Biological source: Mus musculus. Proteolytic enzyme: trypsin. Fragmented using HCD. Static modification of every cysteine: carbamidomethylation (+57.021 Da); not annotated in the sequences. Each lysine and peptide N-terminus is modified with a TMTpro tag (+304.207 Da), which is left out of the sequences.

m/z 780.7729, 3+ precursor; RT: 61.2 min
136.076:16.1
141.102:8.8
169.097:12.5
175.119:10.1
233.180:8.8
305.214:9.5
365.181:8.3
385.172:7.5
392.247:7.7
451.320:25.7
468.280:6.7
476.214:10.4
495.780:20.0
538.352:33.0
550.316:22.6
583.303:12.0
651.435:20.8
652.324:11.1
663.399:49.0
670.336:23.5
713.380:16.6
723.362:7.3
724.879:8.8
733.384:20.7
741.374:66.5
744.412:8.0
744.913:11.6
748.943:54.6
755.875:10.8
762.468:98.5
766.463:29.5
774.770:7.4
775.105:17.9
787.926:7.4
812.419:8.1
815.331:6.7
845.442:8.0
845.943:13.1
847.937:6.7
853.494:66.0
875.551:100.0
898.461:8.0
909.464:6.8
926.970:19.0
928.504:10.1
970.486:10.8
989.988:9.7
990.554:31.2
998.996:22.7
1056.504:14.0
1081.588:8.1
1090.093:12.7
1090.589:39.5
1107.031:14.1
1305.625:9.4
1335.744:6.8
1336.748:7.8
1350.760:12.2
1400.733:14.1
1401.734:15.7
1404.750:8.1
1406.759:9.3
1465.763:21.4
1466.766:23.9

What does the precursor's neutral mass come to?
Subtract 1.00728 from the m/z and multiply the result by 3: 2339.297 Da.

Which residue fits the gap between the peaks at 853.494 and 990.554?
A difference of 137.060 is observed; it matches histidine (H), residue mass 137.059.

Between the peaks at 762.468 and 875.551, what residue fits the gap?
They sit 113.083 apart, and that matches leucine or isoleucine (L/I) (residue mass 113.084).

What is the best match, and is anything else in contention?
SASLVLPSYQHSDLSK
How sure: 0.99
Not ruled out: none close

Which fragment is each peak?
136.08,imm Y
305.21,intact tag
392.25,b1+
451.32,y1+
476.21,internal PSYQ
495.78,y6++
538.35,y2+
550.32,b3+
651.44,y3+
663.40,b4+
733.38,y10++
744.41,b11++
744.91,b11++ 13C
762.47,b5+
766.46,y4+
774.77,prec-H2O+++
775.11,prec-NH3+++
787.93,b12++
845.44,b13++
845.94,b13++ 13C
853.49,y5+
875.55,b6+
990.55,y6+
1350.76,b10+
1465.76,y10+
1466.77,y10+ 13C

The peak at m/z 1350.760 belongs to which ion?
The peak at m/z 1350.760 is assigned to b10+, which represents the first 10 residues (SASLVLPSYQ), charge 1+.

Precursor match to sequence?
The m/z calculates to 780.7733, so the error is -0.6 ppm.